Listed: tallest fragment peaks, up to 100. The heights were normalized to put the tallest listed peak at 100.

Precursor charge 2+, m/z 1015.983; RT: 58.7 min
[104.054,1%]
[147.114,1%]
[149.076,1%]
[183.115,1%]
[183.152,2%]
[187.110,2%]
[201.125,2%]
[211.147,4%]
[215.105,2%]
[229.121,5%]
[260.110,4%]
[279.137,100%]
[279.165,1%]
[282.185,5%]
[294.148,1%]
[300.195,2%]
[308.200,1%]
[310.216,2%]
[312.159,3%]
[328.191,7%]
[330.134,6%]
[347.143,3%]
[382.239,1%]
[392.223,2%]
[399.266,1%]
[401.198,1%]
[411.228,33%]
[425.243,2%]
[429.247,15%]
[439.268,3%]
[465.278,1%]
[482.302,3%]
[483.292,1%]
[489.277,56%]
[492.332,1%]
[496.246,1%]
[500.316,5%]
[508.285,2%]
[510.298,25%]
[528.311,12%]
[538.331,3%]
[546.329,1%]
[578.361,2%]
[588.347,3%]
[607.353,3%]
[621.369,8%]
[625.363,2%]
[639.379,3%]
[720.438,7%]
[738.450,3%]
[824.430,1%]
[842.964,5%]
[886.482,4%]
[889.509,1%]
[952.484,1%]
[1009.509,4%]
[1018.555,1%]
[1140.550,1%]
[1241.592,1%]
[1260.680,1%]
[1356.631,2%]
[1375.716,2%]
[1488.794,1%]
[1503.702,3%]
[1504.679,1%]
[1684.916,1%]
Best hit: DVDVVFDTMGGASQIDSFK (good, 90%)
Formula: C88H135N21O32S | Theoretical neutral mass: 2029.9303 Da | Species: Carnobacterium maltaromaticum
What each peak is: 330.134 [b3] | 1009.509 [y10] | 1503.702 [y14] | 215.105 [b2] | 1356.631 [y13] | 187.110 [a2] | 1140.550 [y11] | 104.054 [Imm-M] | 496.246 [y4] | 1241.592 [y12] | 952.484 [y9] | 824.430 [y7] | 147.114 [y1]
Looks chimeric with: MQSPVLDELETEIGDKVK (2+), giving 260.110 [b2] | 347.143 [b3] | 546.329 [y5] | 889.509 [y8] | 1018.555 [y9] | 1260.680 [y11] | 1375.716 [y12] | 1488.794 [y13] | 1684.916 [y15]

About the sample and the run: The peptides result from digestion with trypsin. Setup: Q Exactive HF-X, HCD.